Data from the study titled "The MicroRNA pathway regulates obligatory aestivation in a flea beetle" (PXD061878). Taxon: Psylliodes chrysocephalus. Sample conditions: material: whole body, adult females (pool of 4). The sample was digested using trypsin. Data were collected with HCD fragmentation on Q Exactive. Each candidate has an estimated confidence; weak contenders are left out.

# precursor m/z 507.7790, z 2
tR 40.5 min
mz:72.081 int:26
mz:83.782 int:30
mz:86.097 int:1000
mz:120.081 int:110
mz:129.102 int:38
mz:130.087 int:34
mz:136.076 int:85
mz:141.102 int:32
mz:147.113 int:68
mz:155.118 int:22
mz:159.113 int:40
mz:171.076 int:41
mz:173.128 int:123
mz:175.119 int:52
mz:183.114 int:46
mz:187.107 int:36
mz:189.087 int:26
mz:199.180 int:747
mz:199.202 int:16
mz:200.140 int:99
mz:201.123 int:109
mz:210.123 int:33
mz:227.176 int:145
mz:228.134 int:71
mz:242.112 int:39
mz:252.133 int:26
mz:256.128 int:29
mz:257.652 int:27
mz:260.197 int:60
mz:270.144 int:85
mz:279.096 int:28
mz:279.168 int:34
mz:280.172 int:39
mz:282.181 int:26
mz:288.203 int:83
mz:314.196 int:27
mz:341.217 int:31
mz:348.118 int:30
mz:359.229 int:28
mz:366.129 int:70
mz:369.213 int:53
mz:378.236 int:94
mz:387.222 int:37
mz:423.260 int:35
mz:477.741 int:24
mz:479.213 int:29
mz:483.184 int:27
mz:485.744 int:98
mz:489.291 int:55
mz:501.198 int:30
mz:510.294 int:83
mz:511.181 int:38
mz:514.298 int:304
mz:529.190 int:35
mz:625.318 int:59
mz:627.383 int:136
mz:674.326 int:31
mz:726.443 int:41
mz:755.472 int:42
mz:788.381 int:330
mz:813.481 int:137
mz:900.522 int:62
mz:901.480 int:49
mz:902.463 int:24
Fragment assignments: {"imm L/I": 86.097, "y1-H2O": 129.102, "y1-NH3": 130.087, "imm Y": 136.076, "y1": 147.113, "a2": 199.180, "b2": 227.176, "y2": 260.197, "internal YD": 279.096, "internal YDS-H2O": 348.118, "internal YDS": 366.129, "y3": 423.260, "internal IYDS": 479.213, "y4": 510.294, "internal YDSY": 529.190, "y5": 625.318, "y6": 788.381}
Best match: LIYDSYLK, very strong
Chemical formula: C49H75N9O14 | Precursor mass error: +0.1 ppm | Intensity explained: 52% | Protein: Ketimine reductase mu-crystallin (PSYICH_LOCUS1507, A0A9P0CHL8) | Species: Psylliodes chrysocephalus | Stretches of unproven order: none
Looks chimeric with: LSSVLPEIR, charge 2, m/z 507.30; its peaks: y1 175.119, b2 201.123, y2 288.203, b4 387.222, y4 514.298, y5 627.383, y7 813.481, y8 900.522